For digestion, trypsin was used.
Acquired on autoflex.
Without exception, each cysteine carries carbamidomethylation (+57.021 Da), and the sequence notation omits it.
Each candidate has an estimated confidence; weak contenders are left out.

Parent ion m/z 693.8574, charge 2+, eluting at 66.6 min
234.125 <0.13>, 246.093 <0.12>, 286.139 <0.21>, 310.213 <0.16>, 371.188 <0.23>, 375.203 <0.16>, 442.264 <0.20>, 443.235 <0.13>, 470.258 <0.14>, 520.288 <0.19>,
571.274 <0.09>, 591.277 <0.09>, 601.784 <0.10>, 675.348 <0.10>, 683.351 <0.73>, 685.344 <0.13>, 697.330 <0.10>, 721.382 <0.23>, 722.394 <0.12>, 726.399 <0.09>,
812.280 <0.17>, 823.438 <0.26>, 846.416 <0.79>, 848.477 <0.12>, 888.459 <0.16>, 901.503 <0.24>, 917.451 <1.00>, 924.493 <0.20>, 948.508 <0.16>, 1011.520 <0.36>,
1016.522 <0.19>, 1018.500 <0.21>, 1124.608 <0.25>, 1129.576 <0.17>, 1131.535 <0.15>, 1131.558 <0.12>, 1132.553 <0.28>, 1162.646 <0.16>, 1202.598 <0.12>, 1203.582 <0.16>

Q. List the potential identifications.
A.
1. ALADVAYYTMLR (0.99)

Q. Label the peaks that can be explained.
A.
917.451  y7
846.416  y6
683.351  y5
371.188  b4
286.139  int ADV
442.264  a5
520.288  y4
1016.522  y8
470.258  b5
685.344  precursor-17^2
1202.598  y10
1131.558  y9

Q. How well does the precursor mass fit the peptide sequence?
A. -0.8 ppm, based on a calculated m/z of 693.8579.

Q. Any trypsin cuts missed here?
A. Missed cleavages: none.